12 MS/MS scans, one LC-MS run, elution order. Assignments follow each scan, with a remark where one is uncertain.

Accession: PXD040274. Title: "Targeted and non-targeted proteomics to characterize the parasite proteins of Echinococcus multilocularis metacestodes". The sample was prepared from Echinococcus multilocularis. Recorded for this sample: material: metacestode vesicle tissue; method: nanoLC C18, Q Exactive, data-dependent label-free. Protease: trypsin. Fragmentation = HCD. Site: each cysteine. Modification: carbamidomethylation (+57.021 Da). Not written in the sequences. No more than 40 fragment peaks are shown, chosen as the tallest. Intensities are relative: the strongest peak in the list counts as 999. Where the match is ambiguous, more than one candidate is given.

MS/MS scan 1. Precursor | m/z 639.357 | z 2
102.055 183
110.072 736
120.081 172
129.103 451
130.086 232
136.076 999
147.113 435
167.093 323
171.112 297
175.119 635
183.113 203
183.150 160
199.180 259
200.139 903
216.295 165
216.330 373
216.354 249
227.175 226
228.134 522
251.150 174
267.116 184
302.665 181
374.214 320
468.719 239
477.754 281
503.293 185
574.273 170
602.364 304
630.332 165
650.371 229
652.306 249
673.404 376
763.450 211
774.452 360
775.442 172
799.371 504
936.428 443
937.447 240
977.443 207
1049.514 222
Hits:
  IGENTLTTSLTK, 70%
  another sequence or form, 30%
Matched peaks:
102.055 183 imm(E)
110.072 736 n/a
120.081 172 n/a
129.103 451 y1-H2O
130.086 232 y1-NH3
136.076 999 n/a
147.113 435 y1
167.093 323 n/a
171.112 297 b2
175.119 635 n/a
183.113 203 n/a
183.150 160 n/a
199.180 259 n/a
200.139 903 n/a
216.295 165 n/a
216.330 373 n/a
216.354 249 n/a
227.175 226 n/a
228.134 522 n/a
251.150 174 n/a
267.116 184 n/a
302.665 181 n/a
374.214 320 n/a
468.719 239 n/a
477.754 281 n/a
503.293 185 n/a
574.273 170 n/a
602.364 304 n/a
630.332 165 n/a
650.371 229 y6
652.306 249 n/a
673.404 376 n/a
763.450 211 y7
774.452 360 n/a
775.442 172 n/a
799.371 504 n/a
936.428 443 n/a
937.447 240 n/a
977.443 207 n/a
1049.514 222 n/a

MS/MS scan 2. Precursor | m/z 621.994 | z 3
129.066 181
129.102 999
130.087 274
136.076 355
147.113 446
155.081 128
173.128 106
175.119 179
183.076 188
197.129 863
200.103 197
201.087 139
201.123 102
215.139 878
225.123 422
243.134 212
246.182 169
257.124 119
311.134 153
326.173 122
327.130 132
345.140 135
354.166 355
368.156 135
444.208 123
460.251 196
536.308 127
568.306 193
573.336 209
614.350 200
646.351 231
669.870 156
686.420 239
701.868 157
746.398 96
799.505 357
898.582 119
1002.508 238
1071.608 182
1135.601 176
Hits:
  ELEAQGVSGDKLEM(+15.99)LVK picked at isotope +2, 90%
Order not fixed by the main ion series: E1-L2, E3-Q5, G6-V7, S8-L15
Matched peaks:
129.066 181 n/a
129.102 999 y1-H2O
130.087 274 y1-NH3
136.076 355 n/a
147.113 446 y1
155.081 128 n/a
173.128 106 n/a
175.119 179 n/a
183.076 188 n/a
197.129 863 n/a
200.103 197 n/a
201.087 139 n/a
201.123 102 n/a
215.139 878 a2
225.123 422 b2-H2O
243.134 212 b2
246.182 169 y2
257.124 119 int AQG
311.134 153 n/a
326.173 122 n/a
327.130 132 n/a
345.140 135 n/a
354.166 355 b3-H2O
368.156 135 n/a
444.208 123 n/a
460.251 196 n/a
536.308 127 y10-CH4SO^2
568.306 193 y10^2
573.336 209 n/a
614.350 200 y12-CH4SO^2
646.351 231 y12^2
669.870 156 n/a
686.420 239 n/a
701.868 157 y13-NH3^2
746.398 96 n/a
799.505 357 n/a
898.582 119 n/a
1002.508 238 n/a
1071.608 182 y10-CH4SO
1135.601 176 y10

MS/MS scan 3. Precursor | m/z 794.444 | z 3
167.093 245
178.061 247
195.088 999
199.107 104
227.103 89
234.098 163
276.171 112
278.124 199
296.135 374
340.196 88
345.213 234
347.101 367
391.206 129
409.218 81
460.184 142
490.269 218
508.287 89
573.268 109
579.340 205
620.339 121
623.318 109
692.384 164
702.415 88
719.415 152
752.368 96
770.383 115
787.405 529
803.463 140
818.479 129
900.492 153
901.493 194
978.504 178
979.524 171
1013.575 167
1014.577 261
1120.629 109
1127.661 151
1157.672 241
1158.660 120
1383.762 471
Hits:
  GHTLVDFKVPEPNKVVCLTVK picked at isotope +1, 99%
Order not fixed by the main ion series: G1-H2, K8-V9, P10-E11, P12-K14, C17-K21
Matched peaks:
167.093 245 a2
178.061 247 n/a
195.088 999 b2
199.107 104 int PE-CO
227.103 89 int PE
234.098 163 n/a
276.171 112 int FK
278.124 199 b3-H2O
296.135 374 b3
340.196 88 int PNK
345.213 234 n/a
347.101 367 n/a
391.206 129 b4-H2O
409.218 81 b4
460.184 142 n/a
490.269 218 int VDFK
508.287 89 b5
573.268 109 n/a
579.340 205 y10^2
620.339 121 y5
623.318 109 b6
692.384 164 y12^2
702.415 88 n/a
719.415 152 y6
752.368 96 b7-H2O
770.383 115 b7
787.405 529 n/a
803.463 140 n/a
818.479 129 y7
900.492 153 n/a
901.493 194 n/a
978.504 178 n/a
979.524 171 n/a
1013.575 167 n/a
1014.577 261 n/a
1120.629 109 n/a
1127.661 151 n/a
1157.672 241 y10
1158.660 120 n/a
1383.762 471 y12

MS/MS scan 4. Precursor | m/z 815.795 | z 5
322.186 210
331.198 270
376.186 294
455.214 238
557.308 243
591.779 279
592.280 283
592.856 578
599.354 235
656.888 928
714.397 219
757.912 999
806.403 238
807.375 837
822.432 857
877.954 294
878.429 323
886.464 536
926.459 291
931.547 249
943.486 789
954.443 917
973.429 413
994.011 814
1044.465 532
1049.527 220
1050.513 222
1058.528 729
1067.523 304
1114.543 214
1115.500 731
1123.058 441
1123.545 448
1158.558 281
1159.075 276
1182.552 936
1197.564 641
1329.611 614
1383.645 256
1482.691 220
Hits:
  AIHANENGFLDFINSDAEETNQESDQPRPPAQHIIR picked at isotope +1, 98%
Order not fixed by the main ion series: A1-H3, A4-G8, I13-D16, P27-R28, P29-R36
Matched peaks:
322.186 210 b3
331.198 270 n/a
376.186 294 int FLD
455.214 238 n/a
557.308 243 n/a
591.779 279 b11^2
592.280 283 b11^2 isotope
592.856 578 y10^2
599.354 235 n/a
656.888 928 y11^2
714.397 219 y12^2
757.912 999 y13^2
806.403 238 n/a
807.375 837 b8
822.432 857 y14^2
877.954 294 y15-NH3^2
878.429 323 n/a
886.464 536 y15^2
926.459 291 n/a
931.547 249 y8
943.486 789 y16^2
954.443 917 b9
973.429 413 n/a
994.011 814 y17^2
1044.465 532 b19^2
1049.527 220 n/a
1050.513 222 n/a
1058.528 729 y18^2
1067.523 304 b10
1114.543 214 y19-NH3^2
1115.500 731 n/a
1123.058 441 y19^2
1123.545 448 n/a
1158.558 281 y20^2
1159.075 276 n/a
1182.552 936 b11
1197.564 641 n/a
1329.611 614 b12
1383.645 256 n/a
1482.691 220 n/a

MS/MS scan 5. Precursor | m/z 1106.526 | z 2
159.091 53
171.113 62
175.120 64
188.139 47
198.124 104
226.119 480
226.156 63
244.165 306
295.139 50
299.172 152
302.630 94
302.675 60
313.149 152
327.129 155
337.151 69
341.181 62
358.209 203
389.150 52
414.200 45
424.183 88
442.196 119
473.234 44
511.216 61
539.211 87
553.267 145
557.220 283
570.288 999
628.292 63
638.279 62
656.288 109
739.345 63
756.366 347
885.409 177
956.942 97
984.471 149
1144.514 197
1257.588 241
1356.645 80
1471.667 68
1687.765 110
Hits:
  LGQPQSEDVLCVEWPDNPK picked at isotope +1, 99%
Order not fixed by the main ion series: L1-G2, P4-Q5, S6-E7, P18-K19
Matched peaks:
159.091 53 imm(W)
171.113 62 b2
175.120 64 n/a
188.139 47 n/a
198.124 104 int QP-CO
226.119 480 int QP
226.156 63 y2-H2O
244.165 306 y2
295.139 50 int PQS-H2O
299.172 152 b3
302.630 94 n/a
302.675 60 n/a
313.149 152 int PQS
327.129 155 int PDN
337.151 69 n/a
341.181 62 y3-NH3
358.209 203 y3
389.150 52 int CVE
414.200 45 n/a
424.183 88 int PDNP
442.196 119 int PQSE
473.234 44 y4
511.216 61 n/a
539.211 87 n/a
553.267 145 y5-NH3
557.220 283 int PQSED
570.288 999 y5
628.292 63 n/a
638.279 62 n/a
656.288 109 int PQSEDV
739.345 63 y6-NH3
756.366 347 y6
885.409 177 y7
956.942 97 y16^2
984.471 149 y8
1144.514 197 y9
1257.588 241 y10
1356.645 80 y11
1471.667 68 y12
1687.765 110 y14

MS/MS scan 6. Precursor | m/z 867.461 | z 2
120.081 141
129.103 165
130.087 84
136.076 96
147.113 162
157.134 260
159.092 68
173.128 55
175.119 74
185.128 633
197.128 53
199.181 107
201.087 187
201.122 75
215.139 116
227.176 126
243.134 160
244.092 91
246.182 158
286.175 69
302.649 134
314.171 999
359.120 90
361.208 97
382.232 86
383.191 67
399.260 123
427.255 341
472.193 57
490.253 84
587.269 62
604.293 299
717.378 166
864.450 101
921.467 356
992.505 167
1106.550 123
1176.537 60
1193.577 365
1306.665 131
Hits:
  IAELLSNAGFINEDVK picked at isotope +1, 99%
Order not fixed by the main ion series: I1-A2
Matched peaks:
120.081 141 imm(F)
129.103 165 y1-H2O
130.087 84 y1-NH3
136.076 96 n/a
147.113 162 y1
157.134 260 a2
159.092 68 n/a
173.128 55 int LS-CO
175.119 74 n/a
185.128 633 b2
197.128 53 n/a
199.181 107 int LL-CO
201.087 187 int AE
201.122 75 int LS
215.139 116 int EL-CO
227.176 126 int LL
243.134 160 int EL
244.092 91 int NE
246.182 158 y2
286.175 69 a3
302.649 134 n/a
314.171 999 b3
359.120 90 int NED
361.208 97 y3
382.232 86 n/a
383.191 67 n/a
399.260 123 a4
427.255 341 b4
472.193 57 n/a
490.253 84 y4
587.269 62 y5-NH3
604.293 299 y5
717.378 166 y6
864.450 101 y7
921.467 356 y8
992.505 167 y9
1106.550 123 y10
1176.537 60 n/a
1193.577 365 y11
1306.665 131 y12

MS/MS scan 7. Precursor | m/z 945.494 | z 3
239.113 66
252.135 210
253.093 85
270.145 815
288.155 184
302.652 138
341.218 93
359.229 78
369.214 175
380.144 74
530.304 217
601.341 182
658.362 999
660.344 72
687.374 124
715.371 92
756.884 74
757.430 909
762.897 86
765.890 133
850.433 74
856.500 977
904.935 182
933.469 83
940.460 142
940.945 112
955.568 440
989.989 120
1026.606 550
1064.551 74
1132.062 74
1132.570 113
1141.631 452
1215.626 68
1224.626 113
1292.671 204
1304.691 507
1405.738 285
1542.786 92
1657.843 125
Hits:
  VSTVGKDYTIIDHTYDAVVVGAGGAGLR, 99%
Order not fixed by the main ion series: V1-T3, G5-K6, T9-I10, G23-R28
Matched peaks:
239.113 66 int HT
252.135 210 n/a
253.093 85 int DH
270.145 815 b3-H2O
288.155 184 b3
302.652 138 n/a
341.218 93 n/a
359.229 78 n/a
369.214 175 b4-H2O
380.144 74 int DYT
530.304 217 y6
601.341 182 y7
658.362 999 y8
660.344 72 n/a
687.374 124 b7
715.371 92 b13^2
756.884 74 b14-H2O^2
757.430 909 y9
762.897 86 y16-H2O^2
765.890 133 b14^2
850.433 74 b8
856.500 977 y10
904.935 182 b16^2
933.469 83 b9-H2O
940.460 142 b17^2
940.945 112 n/a
955.568 440 y11
989.989 120 b18^2
1026.606 550 y12
1064.551 74 b10
1132.062 74 y22^2
1132.570 113 y22^2 isotope
1141.631 452 y13
1215.626 68 y24-H2O^2
1224.626 113 y24^2
1292.671 204 b12
1304.691 507 y14
1405.738 285 y15
1542.786 92 y16
1657.843 125 y17

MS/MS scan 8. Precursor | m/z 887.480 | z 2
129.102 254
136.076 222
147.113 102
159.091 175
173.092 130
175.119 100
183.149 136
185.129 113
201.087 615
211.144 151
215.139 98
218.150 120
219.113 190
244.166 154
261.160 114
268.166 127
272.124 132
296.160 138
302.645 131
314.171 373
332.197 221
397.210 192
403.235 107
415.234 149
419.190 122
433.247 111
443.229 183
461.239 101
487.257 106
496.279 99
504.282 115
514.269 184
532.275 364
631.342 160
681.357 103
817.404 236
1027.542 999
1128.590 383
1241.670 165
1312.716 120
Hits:
  EALFALTPLGEVNAEAK picked at isotope +1, 99%
Order not fixed by the main ion series: E1-A2, P8-L9, G10-E11, N13-E15
Matched peaks:
129.102 254 y1-H2O
136.076 222 n/a
147.113 102 y1
159.091 175 n/a
173.092 130 a2
175.119 100 n/a
183.149 136 int PL-CO
185.129 113 int AL
201.087 615 b2
211.144 151 int PL
215.139 98 int LT
218.150 120 y2
219.113 190 int FA
244.166 154 n/a
261.160 114 int LF
268.166 127 int PLG
272.124 132 int AEA
296.160 138 b3-H2O
302.645 131 n/a
314.171 373 b3
332.197 221 int ALF
397.210 192 int PLGE
403.235 107 int ALFA
415.234 149 n/a
419.190 122 n/a
433.247 111 a4
443.229 183 b4-H2O
461.239 101 b4
487.257 106 n/a
496.279 99 int PLGEV
504.282 115 a5
514.269 184 y10^2
532.275 364 b5
631.342 160 y6
681.357 103 n/a
817.404 236 y8
1027.542 999 y10
1128.590 383 y11
1241.670 165 b12
1312.716 120 y13

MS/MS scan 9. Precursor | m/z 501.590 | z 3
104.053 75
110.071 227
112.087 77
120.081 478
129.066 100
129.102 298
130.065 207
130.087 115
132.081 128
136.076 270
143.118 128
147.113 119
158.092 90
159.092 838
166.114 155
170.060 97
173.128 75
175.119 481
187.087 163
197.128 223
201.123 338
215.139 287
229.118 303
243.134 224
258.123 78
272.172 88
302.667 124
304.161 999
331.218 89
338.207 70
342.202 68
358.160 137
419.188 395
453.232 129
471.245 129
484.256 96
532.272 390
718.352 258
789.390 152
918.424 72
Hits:
  EILDLEAWIDER picked at isotope +1, 99%
Order not fixed by the main ion series: E1-I2, L3-D4
Matched peaks:
104.053 75 n/a
110.071 227 n/a
112.087 77 imm(R-NH3)
120.081 478 n/a
129.066 100 n/a
129.102 298 n/a
130.065 207 n/a
130.087 115 n/a
132.081 128 n/a
136.076 270 n/a
143.118 128 n/a
147.113 119 n/a
158.092 90 y1-NH3
159.092 838 imm(W)
166.114 155 n/a
170.060 97 n/a
173.128 75 n/a
175.119 481 y1
187.087 163 n/a
197.128 223 n/a
201.123 338 int LD-CO
215.139 287 a2
229.118 303 int LD
243.134 224 b2
258.123 78 y4-NH3^2
272.172 88 n/a
302.667 124 n/a
304.161 999 y2
331.218 89 n/a
338.207 70 b3-H2O
342.202 68 int ILD
358.160 137 int DLE
419.188 395 y3
453.232 129 b4-H2O
471.245 129 b4
484.256 96 n/a
532.272 390 y4
718.352 258 y5
789.390 152 y6
918.424 72 y7

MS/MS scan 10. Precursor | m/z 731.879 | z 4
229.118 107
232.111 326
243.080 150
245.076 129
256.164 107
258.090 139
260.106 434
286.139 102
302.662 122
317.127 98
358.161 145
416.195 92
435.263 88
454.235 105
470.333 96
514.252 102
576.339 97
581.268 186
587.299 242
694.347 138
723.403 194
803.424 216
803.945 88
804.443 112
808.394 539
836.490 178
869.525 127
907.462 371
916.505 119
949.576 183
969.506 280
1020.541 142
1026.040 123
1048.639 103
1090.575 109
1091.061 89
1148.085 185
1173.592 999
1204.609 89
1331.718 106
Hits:
  VCVGVLDEISEDFKFSLDNREPLIK picked at isotope +2, 90%
Order not fixed by the main ion series: V1-C2, V3-G4, S10-D12, F13-K14, F15-D18, N19-E21, P22-K25
Matched peaks:
229.118 107 n/a
232.111 326 a2
243.080 150 n/a
245.076 129 n/a
256.164 107 int VGV
258.090 139 n/a
260.106 434 b2
286.139 102 n/a
302.662 122 n/a
317.127 98 int CVG
358.161 145 int LDE
416.195 92 b4
435.263 88 y7^2
454.235 105 n/a
470.333 96 y4
514.252 102 n/a
576.339 97 n/a
581.268 186 n/a
587.299 242 n/a
694.347 138 n/a
723.403 194 n/a
803.424 216 y20^3
803.945 88 y13^2
804.443 112 y13^2 isotope
808.394 539 n/a
836.490 178 n/a
869.525 127 y7
907.462 371 n/a
916.505 119 n/a
949.576 183 n/a
969.506 280 y16^2
1020.541 142 n/a
1026.040 123 y17^2
1048.639 103 n/a
1090.575 109 y18^2
1091.061 89 n/a
1148.085 185 y19^2
1173.592 999 n/a
1204.609 89 y20^2
1331.718 106 y11

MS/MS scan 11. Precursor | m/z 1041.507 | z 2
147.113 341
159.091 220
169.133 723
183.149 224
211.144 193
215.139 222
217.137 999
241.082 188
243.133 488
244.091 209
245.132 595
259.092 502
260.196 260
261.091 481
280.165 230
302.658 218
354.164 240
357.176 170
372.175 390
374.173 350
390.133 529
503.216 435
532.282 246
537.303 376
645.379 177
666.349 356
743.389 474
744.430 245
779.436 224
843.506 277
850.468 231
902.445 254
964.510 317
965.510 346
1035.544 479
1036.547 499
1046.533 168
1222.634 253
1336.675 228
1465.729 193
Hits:
  IMEELENWANALENYIK picked at isotope +2, 95%
Order not fixed by the main ion series: I1-M2, L5-W8, N14-Y15
Matched peaks:
147.113 341 y1
159.091 220 imm(W)
169.133 723 n/a
183.149 224 n/a
211.144 193 n/a
215.139 222 n/a
217.137 999 a2
241.082 188 n/a
243.133 488 n/a
244.091 209 n/a
245.132 595 b2
259.092 502 n/a
260.196 260 y2
261.091 481 n/a
280.165 230 n/a
302.658 218 n/a
354.164 240 int EEL-H2O
357.176 170 int LEN
372.175 390 int EEL
374.173 350 b3
390.133 529 int MEE
503.216 435 b4
532.282 246 n/a
537.303 376 y4
645.379 177 n/a
666.349 356 y5
743.389 474 n/a
744.430 245 n/a
779.436 224 y6
843.506 277 n/a
850.468 231 y7
902.445 254 n/a
964.510 317 y8
965.510 346 y8 isotope
1035.544 479 y9
1036.547 499 y9 isotope
1046.533 168 n/a
1222.634 253 n/a
1336.675 228 n/a
1465.729 193 n/a

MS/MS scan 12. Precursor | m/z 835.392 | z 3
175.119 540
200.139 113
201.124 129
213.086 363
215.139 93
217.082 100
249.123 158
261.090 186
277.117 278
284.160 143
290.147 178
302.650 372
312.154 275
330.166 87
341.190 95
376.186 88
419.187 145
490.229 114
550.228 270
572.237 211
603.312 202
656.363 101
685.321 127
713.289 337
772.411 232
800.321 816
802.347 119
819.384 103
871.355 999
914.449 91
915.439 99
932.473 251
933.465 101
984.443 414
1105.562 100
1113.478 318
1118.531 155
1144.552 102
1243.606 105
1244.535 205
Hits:
  FEVNISELPDVM(+15.99)EIASYMEDR picked at isotope +1, 90%
Order not fixed by the main ion series: F1-E2, S6-E7, P9-D10
Matched peaks:
175.119 540 y1
200.139 113 n/a
201.124 129 int IS
213.086 363 int PD
215.139 93 n/a
217.082 100 int SE
249.123 158 a2
261.090 186 int ME
277.117 278 b2
284.160 143 n/a
290.147 178 y2
302.650 372 n/a
312.154 275 int PDV
330.166 87 int ISE
341.190 95 n/a
376.186 88 b3
419.187 145 y3
490.229 114 b4
550.228 270 y4
572.237 211 n/a
603.312 202 b5
656.363 101 n/a
685.321 127 n/a
713.289 337 y5
772.411 232 n/a
800.321 816 y6
802.347 119 n/a
819.384 103 b7
871.355 999 y7
914.449 91 b8-H2O
915.439 99 b8-NH3
932.473 251 b8
933.465 101 n/a
984.443 414 y8
1105.562 100 n/a
1113.478 318 y9
1118.531 155 n/a
1144.552 102 b10
1243.606 105 b11
1244.535 205 n/a